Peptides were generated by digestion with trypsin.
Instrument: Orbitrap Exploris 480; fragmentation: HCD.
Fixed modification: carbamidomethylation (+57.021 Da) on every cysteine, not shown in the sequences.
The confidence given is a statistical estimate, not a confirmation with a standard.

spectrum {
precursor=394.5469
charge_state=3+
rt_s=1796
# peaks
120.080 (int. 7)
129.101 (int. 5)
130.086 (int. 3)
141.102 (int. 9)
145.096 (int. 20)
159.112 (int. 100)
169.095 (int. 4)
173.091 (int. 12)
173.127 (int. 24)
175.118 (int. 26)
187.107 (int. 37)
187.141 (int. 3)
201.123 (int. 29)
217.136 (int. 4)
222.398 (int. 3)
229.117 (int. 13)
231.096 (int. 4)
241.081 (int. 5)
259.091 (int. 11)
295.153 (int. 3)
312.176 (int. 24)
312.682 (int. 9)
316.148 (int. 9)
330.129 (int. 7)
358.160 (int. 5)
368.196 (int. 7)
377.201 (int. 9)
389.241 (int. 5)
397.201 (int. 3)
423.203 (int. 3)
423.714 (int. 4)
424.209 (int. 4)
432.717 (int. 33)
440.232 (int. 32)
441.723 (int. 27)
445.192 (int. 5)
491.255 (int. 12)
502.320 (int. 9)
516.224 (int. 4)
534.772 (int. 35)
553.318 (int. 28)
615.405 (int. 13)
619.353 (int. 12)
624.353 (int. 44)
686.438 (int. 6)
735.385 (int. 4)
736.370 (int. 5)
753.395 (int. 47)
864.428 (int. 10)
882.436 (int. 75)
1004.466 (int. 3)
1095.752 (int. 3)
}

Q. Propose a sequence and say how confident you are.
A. ISVEEALQHR (confidence 99%)

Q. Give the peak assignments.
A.
internal SV-28: 159.112
y7: 882.436
y6: 753.395
y5: 624.353
internal SV: 187.107
y9(2+): 534.772
y7-18(2+): 432.717
y3: 440.232
b2: 201.123
y4: 553.318
y7(2+): 441.723
y1: 175.118
y2: 312.176
a2: 173.127
internal VE: 229.117
y8(2+): 491.255
internal EE: 259.091
y7-18: 864.428
y6(2+): 377.201
internal SVE: 316.148
y5(2+): 312.682
internal EEA: 330.129
y6-18(2+): 368.196
y6-17: 736.370
internal SVEE: 445.192
internal EE-18: 241.081
internal VEE: 358.160
internal SV-18: 169.095
y6-18: 735.385
internal EE-28: 231.096
y3-17: 423.203
y2-17: 295.153

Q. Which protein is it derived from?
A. Serine/threonine kinase NLK (lit-1, Q9U9Y8), residues 520 to 529.

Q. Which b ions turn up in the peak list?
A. b2.

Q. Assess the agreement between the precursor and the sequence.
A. We calculate m/z 394.5473, so the error is -1.0 ppm.

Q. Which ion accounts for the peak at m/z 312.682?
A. m/z 312.682 is due to y5(2+), that is, the last 5 residues (ALQHR), charge 2+.